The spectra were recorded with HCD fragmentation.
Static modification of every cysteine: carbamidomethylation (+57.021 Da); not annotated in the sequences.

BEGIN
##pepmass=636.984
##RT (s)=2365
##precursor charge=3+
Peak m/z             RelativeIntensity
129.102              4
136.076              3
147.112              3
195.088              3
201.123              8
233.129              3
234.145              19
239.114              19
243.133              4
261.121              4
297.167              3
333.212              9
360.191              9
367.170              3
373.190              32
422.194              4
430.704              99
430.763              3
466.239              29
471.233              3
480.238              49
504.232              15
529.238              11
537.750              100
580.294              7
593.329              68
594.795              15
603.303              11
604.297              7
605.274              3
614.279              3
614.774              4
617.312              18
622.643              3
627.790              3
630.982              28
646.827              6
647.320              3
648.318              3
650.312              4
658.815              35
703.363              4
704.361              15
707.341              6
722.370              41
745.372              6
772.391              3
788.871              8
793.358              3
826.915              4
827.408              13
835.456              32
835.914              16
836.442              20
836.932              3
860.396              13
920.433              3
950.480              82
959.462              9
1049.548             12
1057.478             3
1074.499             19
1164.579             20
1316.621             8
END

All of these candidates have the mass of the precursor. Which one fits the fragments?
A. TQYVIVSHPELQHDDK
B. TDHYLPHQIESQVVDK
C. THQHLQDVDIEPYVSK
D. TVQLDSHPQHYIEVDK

C = THQHLQDVDIEPYVSK. b and y ions matched to peaks: 1 for A, 1 for B, 29 for C and 2 for D.

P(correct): 0.99
Fragment matches: y1-H2O (129.102), imm Y (136.076), y1 (147.112), int PY-CO (233.129), y2 (234.145), b2 (239.114), int IE (243.133), int PY (261.121), y5^2 (297.167), y3 (333.212), int PYV (360.191), b3 (367.170), b6^2 (373.190), b7-NH3^2 (422.194), b7^2 (430.704), b8-H2O^2 (471.233), b8^2 (480.238), b4 (504.232), b9-NH3^2 (529.238), b9^2 (537.750), y5 (593.329), y15^3 (603.303), b5 (617.312), p-H2O^3 (630.982), y11^2 (646.827), b11^2 (658.815), y12^2 (703.363), y6-H2O (704.361), b12^2 (707.341), y6 (722.370), b6 (745.372), b13^2 (788.871), y14-H2O^2 (826.915), y14-NH3^2 (827.408), y7 (835.456), y14^2 (835.914), b7 (860.396), y8 (950.480), b8 (959.462), y9 (1049.548), b9 (1074.499), y10 (1164.579), b11 (1316.621)